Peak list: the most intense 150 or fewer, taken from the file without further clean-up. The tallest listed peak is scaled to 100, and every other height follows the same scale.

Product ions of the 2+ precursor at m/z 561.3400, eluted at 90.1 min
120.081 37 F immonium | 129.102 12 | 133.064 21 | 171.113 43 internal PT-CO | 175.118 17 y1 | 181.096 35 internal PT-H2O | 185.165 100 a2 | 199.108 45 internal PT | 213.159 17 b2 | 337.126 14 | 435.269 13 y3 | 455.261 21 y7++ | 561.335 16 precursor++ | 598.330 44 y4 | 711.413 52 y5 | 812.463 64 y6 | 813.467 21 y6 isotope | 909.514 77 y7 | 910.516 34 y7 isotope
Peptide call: VIPTIYFLR (prob. 99%)
Chemical formula: C56H88N12O12
Mass error: +0.9 ppm
Explained intensity: 93%
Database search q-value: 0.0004
Neutral mass: 1120.665 Da
Order not shown by the fragments: V1-I2, F7-L8

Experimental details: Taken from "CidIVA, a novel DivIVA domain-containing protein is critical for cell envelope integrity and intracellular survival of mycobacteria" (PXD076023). Experimental condition: organism: Mycobacterium smegmatis; material: cell lysate immunoprecipitate; treatment: anti-FLAG pull-down; time: 12 h growth. Protease: trypsin. These are HCD spectra acquired on orbitrap.